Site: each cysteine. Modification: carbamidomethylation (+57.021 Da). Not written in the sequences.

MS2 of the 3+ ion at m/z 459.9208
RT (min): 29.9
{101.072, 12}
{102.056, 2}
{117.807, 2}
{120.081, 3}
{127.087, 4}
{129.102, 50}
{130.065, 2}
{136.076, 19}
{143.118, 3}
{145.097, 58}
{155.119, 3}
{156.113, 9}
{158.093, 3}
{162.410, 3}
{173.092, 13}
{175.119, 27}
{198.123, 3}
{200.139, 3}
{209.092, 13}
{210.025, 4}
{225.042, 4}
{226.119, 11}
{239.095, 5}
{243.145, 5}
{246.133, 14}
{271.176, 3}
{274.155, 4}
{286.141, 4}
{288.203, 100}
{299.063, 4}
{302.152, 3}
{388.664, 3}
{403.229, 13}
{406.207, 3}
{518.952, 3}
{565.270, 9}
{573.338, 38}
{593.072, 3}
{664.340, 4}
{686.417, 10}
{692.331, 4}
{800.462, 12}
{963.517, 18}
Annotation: y1 +R = 175.119 | y2 +L = 288.203 | y3 +D = 403.229 | y5 +GL = 573.338 | y6 +L = 686.417 | y7 +N = 800.462 | y8 +Y = 963.517 | b2 +TA = 173.092 | b6 = 692.331 | y1-NH3 = 158.093 | y2-NH3 = 271.176 | a2 = 145.097 | a6 = 664.340 | NK internal = 243.145 | GLD internal = 286.141 | NKY internal = 406.207 | imm(Y) = 136.076
Call: TANKYNLGLDLR [99%]
PTMs: none; Calculated monoisotopic mass: 1376.7412 Da; Matched intensity: 65%; Neutral mass: 1376.741 Da; Residues whose order the peaks leave open: T1-A2, N3-K4, G8-L9

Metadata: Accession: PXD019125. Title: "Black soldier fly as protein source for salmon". The specimen is from Salmo salar. Experimental condition: material: skin mucus; time: 7 weeks of feeding. Proteins were digested with trypsin. Precursors were fragmented using HCD; instrument: Q Exactive.